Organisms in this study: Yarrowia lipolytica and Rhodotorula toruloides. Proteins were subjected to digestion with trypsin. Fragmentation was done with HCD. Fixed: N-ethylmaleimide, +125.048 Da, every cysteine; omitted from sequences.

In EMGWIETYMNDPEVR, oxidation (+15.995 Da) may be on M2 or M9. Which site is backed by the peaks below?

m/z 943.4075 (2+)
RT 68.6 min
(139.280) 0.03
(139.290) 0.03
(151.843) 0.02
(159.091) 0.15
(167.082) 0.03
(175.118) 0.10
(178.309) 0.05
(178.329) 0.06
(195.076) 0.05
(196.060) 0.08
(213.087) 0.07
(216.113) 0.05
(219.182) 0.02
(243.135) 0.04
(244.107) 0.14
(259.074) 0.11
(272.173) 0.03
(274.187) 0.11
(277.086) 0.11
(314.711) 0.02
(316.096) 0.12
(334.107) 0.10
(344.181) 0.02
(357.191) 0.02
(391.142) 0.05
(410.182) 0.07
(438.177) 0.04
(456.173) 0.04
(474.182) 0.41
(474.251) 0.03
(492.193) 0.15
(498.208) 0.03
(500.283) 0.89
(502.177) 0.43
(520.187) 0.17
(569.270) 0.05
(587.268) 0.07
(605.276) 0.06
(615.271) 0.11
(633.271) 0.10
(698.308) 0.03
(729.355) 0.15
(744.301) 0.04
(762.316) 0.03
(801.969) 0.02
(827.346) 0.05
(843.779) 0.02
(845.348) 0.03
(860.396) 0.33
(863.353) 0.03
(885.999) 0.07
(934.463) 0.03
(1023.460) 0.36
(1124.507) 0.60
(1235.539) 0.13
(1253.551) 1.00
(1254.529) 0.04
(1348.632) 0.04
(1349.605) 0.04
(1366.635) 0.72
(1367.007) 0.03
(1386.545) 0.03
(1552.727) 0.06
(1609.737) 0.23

y9 at 1124.507, y10 at 1253.551 and y11 at 1366.635 can be explained by M2 but not by M9. EM(ox)GWIETYMNDPEVR, modified at M2.

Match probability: 99%
Peak labels:
y1	175.118
y2	274.187
y4	500.283
y6	729.355
y7	860.396
y8	1023.460
y9	1124.507
y10	1253.551
y11	1366.635
y12	1552.727
y13	1609.737
b2	277.086
b3	334.107
b4	520.187
b5	633.271
b6	762.316
b11	1386.545
y10-H2O	1235.539
y11-H2O	1348.632
y11-NH3	1349.605
b2-CH4SO	213.087
b2-H2O	259.074
b3-H2O	316.096
b4-H2O	502.177
b5-CH4SO	569.270
b6-H2O	744.301
b7-H2O	845.348
a4	492.193
a5	605.276
internal GW-CO	216.113
internal IE	243.135
internal GW	244.107
internal IET	344.181
internal GWI	357.191
internal M(ox)GW	391.142
internal NDPE	456.173
imm. W	159.091